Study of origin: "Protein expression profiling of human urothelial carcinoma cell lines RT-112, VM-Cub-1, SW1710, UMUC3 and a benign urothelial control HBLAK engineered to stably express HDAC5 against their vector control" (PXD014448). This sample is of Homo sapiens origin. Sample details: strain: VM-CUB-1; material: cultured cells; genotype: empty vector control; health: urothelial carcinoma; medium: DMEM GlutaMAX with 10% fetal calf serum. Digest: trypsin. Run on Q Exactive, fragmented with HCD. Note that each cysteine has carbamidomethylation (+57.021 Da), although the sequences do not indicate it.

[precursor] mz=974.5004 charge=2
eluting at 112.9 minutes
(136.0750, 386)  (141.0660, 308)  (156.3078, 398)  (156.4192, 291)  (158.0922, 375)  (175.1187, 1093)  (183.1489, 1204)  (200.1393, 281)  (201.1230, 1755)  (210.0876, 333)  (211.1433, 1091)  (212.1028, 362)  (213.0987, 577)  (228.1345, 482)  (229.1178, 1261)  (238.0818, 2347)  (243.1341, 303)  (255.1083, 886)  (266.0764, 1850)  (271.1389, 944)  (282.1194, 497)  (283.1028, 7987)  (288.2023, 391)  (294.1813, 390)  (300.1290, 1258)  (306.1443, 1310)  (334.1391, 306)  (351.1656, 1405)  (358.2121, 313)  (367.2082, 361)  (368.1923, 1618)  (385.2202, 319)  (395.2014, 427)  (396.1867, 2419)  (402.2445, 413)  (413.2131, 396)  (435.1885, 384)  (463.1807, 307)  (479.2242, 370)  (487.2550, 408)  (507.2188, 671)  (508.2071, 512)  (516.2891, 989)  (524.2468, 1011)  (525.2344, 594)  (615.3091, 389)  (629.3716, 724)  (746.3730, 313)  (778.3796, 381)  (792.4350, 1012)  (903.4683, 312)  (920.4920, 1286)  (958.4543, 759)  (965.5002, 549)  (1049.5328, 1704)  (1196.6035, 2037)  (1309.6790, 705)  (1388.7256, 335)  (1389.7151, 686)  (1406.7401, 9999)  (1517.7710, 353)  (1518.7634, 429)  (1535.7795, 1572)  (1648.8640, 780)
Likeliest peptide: not identified